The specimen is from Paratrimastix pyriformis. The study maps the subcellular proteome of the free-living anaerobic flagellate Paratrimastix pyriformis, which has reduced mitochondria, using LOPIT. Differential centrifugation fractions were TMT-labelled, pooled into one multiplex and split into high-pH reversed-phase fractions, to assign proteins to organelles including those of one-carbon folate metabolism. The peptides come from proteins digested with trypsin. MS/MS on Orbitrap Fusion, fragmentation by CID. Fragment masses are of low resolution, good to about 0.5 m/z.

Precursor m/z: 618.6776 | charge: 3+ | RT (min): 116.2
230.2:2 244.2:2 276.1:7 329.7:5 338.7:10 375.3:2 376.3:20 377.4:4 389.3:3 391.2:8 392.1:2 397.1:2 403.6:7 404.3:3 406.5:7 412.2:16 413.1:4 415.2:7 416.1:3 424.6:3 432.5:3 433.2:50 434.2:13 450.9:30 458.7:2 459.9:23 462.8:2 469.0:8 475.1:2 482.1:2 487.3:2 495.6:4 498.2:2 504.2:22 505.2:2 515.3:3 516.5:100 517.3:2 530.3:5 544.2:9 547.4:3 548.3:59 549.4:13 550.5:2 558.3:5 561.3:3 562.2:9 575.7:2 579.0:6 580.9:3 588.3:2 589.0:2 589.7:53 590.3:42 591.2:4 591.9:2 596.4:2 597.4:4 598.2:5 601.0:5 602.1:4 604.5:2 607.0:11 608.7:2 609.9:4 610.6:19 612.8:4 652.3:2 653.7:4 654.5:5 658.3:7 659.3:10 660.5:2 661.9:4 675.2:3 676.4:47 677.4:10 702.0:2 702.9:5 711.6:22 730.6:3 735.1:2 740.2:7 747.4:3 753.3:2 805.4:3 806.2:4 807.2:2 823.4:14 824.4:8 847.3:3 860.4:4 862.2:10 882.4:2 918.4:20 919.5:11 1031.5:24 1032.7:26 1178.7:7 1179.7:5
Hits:
1. (tmt)-WAATTSALFQDGK(tmt) | secure, 99%
Calculated monoisotopic mass: 1853.0089 Da
Precursor mass error: +1.1 ppm
Bonds covered: 10 of 12
Protein's organism: Paratrimastix pyriformis
Observed mass: 1853.011 Da
Termini: one end was not made by the enzyme
Explained peaks: {"y4++": 338.7, "y1": 376.3, "y1 M+1": 377.4, "y5++": 412.2, "y2": 433.2, "y2 M+1": 434.2, "b7-H2O++": 450.9, "b7++ or y6-H2O++": 459.9, "b2": 487.3, "y7++": 504.2, "b8++": 516.5, "y3": 548.3, "y3 M+1": 549.4, "b3": 558.3, "b9++": 589.7, "y4-H2O": 658.3, "b4": 659.3, "b4 M+1": 660.5, "y4": 676.4, "y4 M+1": 677.4, "b11++": 711.6, "y5-H2O": 805.4, "y5": 823.4, "y5 M+1": 824.4, "b6": 847.3, "b7": 918.4, "b7 M+1": 919.5, "b8": 1031.5}